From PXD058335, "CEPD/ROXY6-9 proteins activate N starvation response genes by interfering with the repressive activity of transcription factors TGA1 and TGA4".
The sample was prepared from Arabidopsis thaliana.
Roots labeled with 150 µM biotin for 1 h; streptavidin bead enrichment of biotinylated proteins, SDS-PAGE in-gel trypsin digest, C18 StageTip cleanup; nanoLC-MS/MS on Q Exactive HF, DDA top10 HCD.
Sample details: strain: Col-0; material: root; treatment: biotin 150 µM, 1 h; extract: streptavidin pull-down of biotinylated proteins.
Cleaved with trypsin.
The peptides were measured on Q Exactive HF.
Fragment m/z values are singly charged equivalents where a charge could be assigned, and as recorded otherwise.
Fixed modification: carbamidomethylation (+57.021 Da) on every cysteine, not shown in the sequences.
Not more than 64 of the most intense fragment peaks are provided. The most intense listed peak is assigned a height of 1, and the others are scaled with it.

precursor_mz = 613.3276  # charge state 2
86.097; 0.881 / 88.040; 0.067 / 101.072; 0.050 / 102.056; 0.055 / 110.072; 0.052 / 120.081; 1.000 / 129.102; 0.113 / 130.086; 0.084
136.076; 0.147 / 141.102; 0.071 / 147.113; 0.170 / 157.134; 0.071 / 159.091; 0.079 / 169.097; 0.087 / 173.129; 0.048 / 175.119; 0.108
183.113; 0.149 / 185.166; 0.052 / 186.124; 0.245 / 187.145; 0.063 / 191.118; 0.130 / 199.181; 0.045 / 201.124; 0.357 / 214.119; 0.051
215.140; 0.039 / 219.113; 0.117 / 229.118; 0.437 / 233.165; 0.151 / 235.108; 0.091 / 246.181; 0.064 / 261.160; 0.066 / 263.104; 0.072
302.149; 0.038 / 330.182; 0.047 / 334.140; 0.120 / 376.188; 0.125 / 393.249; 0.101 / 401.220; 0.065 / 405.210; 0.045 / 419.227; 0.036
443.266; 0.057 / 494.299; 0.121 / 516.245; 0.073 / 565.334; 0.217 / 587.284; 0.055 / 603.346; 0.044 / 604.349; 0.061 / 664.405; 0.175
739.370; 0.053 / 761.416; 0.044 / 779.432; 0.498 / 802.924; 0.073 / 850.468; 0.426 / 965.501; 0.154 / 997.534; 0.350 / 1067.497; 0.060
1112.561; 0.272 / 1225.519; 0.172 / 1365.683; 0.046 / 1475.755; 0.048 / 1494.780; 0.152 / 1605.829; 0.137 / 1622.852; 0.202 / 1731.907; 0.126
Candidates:
1. LDFADVATFVK	0.99
Modified residues: none
Precursor mass error: +1.3 ppm
Intensity explained: 65%
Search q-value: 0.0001
Neutral mass: 1224.641 Da
Order taken from the database: none
Ion assignments: 86.097 imm(L/I), 88.040 imm(D), 120.081 imm(F), 129.102 y1-H2O, 130.086 y1-NH3, 147.113 y1, 191.118 internal FA-CO, 201.124 a2, 219.113 internal FA, 229.118 b2, 235.108 internal DF-CO, 246.181 y2, 263.104 internal DF, 334.140 internal DFA, 376.188 b3, 393.249 y3, 419.227 internal VATF, 494.299 y4, 565.334 y5, 664.405 y6, 761.416 y7-H2O, 779.432 y7, 850.468 y8, 997.534 y9, 1112.561 y10